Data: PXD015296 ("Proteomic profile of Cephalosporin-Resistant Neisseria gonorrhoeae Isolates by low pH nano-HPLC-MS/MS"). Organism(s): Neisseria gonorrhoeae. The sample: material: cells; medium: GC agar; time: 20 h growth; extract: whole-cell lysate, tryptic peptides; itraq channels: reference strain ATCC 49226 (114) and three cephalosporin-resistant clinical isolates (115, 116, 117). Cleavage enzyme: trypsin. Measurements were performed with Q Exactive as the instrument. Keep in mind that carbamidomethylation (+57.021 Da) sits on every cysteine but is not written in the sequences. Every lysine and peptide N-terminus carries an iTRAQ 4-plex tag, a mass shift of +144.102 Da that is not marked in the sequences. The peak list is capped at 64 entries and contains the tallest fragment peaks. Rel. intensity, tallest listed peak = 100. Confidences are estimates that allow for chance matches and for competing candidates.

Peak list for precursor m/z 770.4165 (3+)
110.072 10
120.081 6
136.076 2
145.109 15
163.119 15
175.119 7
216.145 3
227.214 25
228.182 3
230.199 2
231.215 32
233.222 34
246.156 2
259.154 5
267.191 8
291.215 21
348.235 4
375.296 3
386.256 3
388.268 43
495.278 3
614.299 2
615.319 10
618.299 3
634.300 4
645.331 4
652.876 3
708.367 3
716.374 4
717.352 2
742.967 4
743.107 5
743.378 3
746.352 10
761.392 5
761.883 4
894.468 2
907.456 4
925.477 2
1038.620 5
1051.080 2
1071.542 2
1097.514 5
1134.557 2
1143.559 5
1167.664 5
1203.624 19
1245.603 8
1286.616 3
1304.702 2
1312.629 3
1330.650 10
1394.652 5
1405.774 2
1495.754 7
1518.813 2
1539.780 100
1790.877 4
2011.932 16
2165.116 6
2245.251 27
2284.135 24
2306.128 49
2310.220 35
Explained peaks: 291.215 [y1 +K]; 388.268 [y2 +P]; 1167.664 [y9]; 652.876 [y10^2 +H]; 1405.774 [y11 +T]; 259.154 [b1 +N]; 1394.652 [b11]; 614.299 [b5-CH4SO]; 1330.650 [b11-CH4SO]; 1790.877 [b15-H2O]; 110.072 [Imm-H]; 145.109 [whole tag]
Top hit: NM[+15.9949]ANSLLTHETIVTTLPK with a sodium ion in place of a proton (+21.982 Da) (unlocalised) 40% or other 60%
Measured neutral mass: 2308.228 Da